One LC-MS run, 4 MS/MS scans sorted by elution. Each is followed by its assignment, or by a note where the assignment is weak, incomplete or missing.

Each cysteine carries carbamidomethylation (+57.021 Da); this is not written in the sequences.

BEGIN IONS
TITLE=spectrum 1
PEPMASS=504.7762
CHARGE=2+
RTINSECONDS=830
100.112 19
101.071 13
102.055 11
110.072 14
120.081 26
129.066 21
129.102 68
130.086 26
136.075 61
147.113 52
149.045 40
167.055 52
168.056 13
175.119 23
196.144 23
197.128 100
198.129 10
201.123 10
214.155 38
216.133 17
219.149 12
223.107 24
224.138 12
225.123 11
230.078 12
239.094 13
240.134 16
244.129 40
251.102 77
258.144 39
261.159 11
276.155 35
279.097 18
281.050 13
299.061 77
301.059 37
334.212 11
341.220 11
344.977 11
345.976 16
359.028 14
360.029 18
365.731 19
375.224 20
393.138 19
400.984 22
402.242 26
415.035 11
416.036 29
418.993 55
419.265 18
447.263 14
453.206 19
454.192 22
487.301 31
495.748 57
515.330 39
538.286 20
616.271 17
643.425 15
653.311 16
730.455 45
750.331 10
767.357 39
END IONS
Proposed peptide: KINDYVEK
Probability correct: 0.90
Fragment assignments: 102.055 [imm(E)], 129.102 [y1-H2O], 130.086 [y1-NH3], 136.075 [imm(Y)], 147.113 [y1], 258.144 [y2-H2O], 276.155 [y2], 375.224 [y3], 538.286 [y4], 653.311 [y5], 750.331 [y6-NH3], 767.357 [y6]

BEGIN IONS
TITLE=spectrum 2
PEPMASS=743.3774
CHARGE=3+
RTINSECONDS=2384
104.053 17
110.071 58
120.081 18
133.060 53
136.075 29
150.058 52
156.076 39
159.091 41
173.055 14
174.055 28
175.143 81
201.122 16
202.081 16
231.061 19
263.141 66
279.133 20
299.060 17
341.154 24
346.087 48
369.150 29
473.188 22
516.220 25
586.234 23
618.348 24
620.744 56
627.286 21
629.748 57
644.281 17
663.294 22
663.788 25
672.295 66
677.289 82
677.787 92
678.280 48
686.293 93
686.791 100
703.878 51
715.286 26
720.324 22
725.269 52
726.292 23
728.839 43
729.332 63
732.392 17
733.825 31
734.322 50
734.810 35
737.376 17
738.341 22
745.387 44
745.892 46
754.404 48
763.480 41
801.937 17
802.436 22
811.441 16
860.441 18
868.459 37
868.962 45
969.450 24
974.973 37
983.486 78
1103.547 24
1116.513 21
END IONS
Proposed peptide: no peptide assigned

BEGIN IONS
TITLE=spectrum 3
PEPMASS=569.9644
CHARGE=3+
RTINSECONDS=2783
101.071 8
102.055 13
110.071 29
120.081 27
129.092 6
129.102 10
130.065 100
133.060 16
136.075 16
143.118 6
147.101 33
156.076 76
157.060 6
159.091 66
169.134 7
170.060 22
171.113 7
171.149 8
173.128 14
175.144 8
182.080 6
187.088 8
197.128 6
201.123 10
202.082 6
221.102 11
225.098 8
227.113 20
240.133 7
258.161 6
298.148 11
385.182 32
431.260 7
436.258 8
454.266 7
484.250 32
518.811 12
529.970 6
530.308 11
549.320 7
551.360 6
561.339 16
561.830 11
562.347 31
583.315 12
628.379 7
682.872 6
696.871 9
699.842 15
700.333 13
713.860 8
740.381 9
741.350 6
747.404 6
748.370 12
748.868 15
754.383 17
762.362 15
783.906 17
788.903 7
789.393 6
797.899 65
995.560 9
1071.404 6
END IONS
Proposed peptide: unassigned

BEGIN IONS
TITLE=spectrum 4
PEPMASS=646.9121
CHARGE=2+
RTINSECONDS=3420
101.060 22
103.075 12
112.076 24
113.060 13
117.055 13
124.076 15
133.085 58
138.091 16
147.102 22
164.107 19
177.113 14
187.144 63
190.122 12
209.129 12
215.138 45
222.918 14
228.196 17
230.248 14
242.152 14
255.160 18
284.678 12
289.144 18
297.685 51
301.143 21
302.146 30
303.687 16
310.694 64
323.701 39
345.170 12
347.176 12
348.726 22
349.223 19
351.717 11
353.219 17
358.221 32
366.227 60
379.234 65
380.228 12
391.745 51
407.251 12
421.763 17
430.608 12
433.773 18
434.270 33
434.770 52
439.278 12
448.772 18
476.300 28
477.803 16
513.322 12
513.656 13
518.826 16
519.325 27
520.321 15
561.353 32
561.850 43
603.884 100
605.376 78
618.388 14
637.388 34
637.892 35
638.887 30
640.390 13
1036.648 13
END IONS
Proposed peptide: none found

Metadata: Sample species: Arabidopsis thaliana. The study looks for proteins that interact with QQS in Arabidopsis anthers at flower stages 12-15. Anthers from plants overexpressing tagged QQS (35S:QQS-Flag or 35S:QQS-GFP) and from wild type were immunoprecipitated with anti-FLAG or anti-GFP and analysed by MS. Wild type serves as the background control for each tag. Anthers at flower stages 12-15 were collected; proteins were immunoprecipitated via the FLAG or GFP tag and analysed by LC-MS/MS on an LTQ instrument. Sample details: material: anthers; time: flower stage 12-15; genotype: wild type; extract: anti-GFP immunoprecipitation. Proteolytic enzyme: trypsin. Fragmentation was carried out by HCD, with LTQ as the instrument.